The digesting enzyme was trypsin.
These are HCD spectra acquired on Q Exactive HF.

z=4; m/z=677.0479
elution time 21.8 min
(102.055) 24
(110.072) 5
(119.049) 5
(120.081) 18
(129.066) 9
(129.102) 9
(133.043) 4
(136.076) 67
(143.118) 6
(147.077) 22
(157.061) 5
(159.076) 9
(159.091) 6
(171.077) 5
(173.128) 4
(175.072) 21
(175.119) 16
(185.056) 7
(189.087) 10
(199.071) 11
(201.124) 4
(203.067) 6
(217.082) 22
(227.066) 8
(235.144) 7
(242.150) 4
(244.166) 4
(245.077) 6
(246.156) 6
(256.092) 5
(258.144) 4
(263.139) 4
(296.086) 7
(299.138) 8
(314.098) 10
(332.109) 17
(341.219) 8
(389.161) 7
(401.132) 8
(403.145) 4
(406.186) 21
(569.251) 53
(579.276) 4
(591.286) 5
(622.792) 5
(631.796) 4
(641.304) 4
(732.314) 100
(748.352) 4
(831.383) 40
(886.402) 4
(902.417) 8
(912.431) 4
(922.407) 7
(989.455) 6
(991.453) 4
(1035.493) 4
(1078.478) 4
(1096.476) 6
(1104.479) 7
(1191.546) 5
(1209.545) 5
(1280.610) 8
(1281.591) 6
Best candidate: SSSTAYMELNSLTSEDSAVYYC(+57.02)AR
How sure: fairly high
Could also be: none found
Elemental formula: C113H173N29O44S2
Theoretical neutral mass: 2704.1633 Da
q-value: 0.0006
Residues the ladder does not order: S3-E15
Peak labels:
ion	m/z
E immonium	102.055
C(cam) immonium	133.043
Y immonium	136.076
a2	147.077
b2-H2O	157.061
internal SA	159.076
internal ST-H2O	171.077
internal SL-CO	173.128
b2	175.072
y1	175.119
internal DS-H2O	185.056
internal ST	189.087
internal SE-H2O	199.071
internal SL	201.124
internal DS	203.067
internal SE	217.082
internal ED-H2O	227.066
internal VY-CO	235.144
internal ED	245.077
y2	246.156
internal SAV	258.144
internal VY	263.139
internal SED-H2O	314.098
internal SED	332.109
y3-NH3	389.161
internal EDSA	403.145
y3	406.186
y4	569.251
y5	732.314
y6	831.383
y7	902.417
y8	989.455
y9	1104.479